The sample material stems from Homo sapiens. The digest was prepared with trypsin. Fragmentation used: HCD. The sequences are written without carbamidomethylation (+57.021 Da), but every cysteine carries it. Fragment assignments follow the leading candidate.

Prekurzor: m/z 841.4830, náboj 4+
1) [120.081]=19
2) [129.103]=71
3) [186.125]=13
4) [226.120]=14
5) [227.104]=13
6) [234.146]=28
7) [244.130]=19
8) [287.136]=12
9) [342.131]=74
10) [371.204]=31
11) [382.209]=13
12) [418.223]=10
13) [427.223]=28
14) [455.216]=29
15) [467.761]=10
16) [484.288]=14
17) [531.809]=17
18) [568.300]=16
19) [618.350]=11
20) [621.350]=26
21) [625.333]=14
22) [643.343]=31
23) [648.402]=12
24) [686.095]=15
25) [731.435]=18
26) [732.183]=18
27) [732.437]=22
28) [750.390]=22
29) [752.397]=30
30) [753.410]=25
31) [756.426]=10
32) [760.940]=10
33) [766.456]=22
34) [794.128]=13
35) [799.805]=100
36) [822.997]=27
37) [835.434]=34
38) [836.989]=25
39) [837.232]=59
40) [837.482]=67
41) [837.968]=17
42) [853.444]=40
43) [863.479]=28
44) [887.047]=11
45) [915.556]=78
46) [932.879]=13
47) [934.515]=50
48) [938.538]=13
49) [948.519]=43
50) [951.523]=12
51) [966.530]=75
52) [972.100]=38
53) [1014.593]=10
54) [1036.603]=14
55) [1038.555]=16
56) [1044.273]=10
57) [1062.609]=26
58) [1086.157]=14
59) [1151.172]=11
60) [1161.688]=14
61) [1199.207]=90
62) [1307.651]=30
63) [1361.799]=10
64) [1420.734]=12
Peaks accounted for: y2+ = 234.146, y3+ = 371.204, y4+ = 484.288, y5+ = 621.350, y6+ = 750.390, y7+ = 863.479, y8+ = 934.515, y8++ = 467.761, y9+ = 1062.609, y9++ = 531.809, y10+ = 1161.688, y12+ = 1361.799, y14++ = 766.456, y15++ = 822.997, y16++ = 887.047, y17++ = 915.556, y18++ = 972.100, y18+++ = 648.402, y19+++ = 686.095, y20++ = 1086.157, y22++ = 1199.207, y22+++ = 799.805, y26+++ = 932.879, b7+ = 752.397, b8+ = 853.444, b8++ = 427.223, b9+ = 966.530, b12+ = 1307.651, b13+ = 1420.734, b22++ = 1151.172, y1-H2O+ = 129.103, b8-H2O+ = 835.434, b8-H2O++ = 418.223, b9-H2O+ = 948.519, a9+ = 938.538, parent-H2O++++ = 836.989, parent-NH3++++ = 837.232, internal-KG = 186.125, internal-PE = 227.104, internal-DK = 244.130, internal-GQT = 287.136, internal-PED = 342.131, internal-IPED = 455.216, internal-PEDIL = 568.300, parent-NH3++++ 13C = 837.482
Proposed sequence: [-17.0265]-QVIDKGQTIPEDILGKIAVSIVKALEHLHSK
Estimated confidence: very high
Other contenders: n/a
Modifications: cyclisation to pyroglutamate on the N-terminus | Precursor mass error: +1.7 ppm | Share of listed intensity explained: 83% | Source protein: Dual specificity mitogen-activated protein kinase kinase 6 (MAP2K6, P52564) | Location: 142-172 | Protein's organism: Homo sapiens | Order not fixed by the main ion series: Q1-K5, G6-Q7, P10-E11, A18-V19, S20-I21, S30-K31